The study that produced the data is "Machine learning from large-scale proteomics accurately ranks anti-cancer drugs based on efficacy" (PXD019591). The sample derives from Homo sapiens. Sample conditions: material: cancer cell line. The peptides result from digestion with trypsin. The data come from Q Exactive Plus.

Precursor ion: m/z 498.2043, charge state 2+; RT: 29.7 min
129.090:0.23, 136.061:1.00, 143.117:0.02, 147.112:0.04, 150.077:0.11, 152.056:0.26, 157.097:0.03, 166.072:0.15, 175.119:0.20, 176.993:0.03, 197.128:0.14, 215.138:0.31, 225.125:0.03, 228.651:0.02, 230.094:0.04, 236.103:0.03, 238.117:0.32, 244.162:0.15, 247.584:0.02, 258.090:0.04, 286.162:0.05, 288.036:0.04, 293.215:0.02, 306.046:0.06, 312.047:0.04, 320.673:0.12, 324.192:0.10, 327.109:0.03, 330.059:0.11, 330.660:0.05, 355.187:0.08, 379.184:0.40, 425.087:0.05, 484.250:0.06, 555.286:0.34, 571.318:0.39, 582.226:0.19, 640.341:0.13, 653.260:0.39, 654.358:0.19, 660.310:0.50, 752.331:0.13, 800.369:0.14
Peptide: PC(cam)S(ph)PGLER, 98%
Matched intensity: 18% | Bonds covered: 3 of 7 | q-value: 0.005 | Protein match: Inositol-trisphosphate 3-kinase A (ITPKA, P23677) | Residues: 18-25 | Species: Homo sapiens
Fragment ions: 175.119 y1; 230.094 a2; 258.090 b2; 286.162 y5++; 320.673 y6-H3PO4++; 327.109 b3-H3PO4; 425.087 b3; 571.318 y5; 640.341 y6-H3PO4; 800.369 y7-H3PO4